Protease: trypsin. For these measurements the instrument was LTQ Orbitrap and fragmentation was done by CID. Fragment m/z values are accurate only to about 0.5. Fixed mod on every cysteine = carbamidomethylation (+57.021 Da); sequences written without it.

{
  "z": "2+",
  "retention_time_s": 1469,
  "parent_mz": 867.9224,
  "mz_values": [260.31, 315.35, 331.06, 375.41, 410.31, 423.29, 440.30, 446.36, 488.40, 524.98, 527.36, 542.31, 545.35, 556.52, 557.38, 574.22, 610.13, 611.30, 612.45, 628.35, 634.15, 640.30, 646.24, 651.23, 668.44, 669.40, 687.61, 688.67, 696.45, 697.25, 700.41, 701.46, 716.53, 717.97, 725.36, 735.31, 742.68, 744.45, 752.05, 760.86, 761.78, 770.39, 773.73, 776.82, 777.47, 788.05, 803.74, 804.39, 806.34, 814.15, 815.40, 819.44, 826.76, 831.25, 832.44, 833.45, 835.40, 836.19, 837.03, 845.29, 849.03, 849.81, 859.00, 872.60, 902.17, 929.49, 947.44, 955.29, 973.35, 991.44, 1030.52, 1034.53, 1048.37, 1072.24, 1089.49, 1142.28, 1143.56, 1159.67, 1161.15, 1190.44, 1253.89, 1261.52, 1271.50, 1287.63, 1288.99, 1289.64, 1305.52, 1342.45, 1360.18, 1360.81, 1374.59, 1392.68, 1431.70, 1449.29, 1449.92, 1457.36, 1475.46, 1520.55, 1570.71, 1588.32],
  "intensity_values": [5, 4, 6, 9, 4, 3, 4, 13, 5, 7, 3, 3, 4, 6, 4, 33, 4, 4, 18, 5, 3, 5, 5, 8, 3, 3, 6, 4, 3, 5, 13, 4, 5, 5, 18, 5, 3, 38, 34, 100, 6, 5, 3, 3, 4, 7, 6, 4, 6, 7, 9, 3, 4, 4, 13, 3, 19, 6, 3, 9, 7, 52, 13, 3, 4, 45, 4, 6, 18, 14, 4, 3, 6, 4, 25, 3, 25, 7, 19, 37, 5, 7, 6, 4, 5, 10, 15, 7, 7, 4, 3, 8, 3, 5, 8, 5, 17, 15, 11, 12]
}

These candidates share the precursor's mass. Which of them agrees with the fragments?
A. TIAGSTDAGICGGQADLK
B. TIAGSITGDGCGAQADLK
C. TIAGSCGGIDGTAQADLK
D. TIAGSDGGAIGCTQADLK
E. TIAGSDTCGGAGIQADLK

E fits best. Matched ions (b and y): 20 for A, 18 for B, 17 for C, 19 for D and 28 for E.

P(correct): 0.99
Fragment matches: [(375.41, "y3"), (446.36, "y4"), (574.22, "y5"), (744.45, "y7"), (815.40, "y8"), (929.49, "y10"), (1089.49, "y11"), (1190.44, "y12"), (1305.52, "y13"), (1392.68, "y14"), (725.36, "y15^2"), (1520.55, "y16"), (760.86, "y16^2"), (646.24, "b7"), (806.34, "b8"), (991.44, "b11"), (1048.37, "b12"), (1289.64, "b14"), (1475.46, "b16"), (1287.63, "y13-H2O"), (1374.59, "y14-H2O"), (1431.70, "y15-H2O"), (752.05, "y16-H2O^2"), (628.35, "b7-H2O"), (845.29, "b9-H2O"), (973.35, "b11-H2O"), (1143.56, "b13-H2O"), (1271.50, "b14-H2O"), (1342.45, "b15-H2O"), (1570.71, "b17-H2O"), (1261.52, "a14"), (859.00, "p-H2O^2")]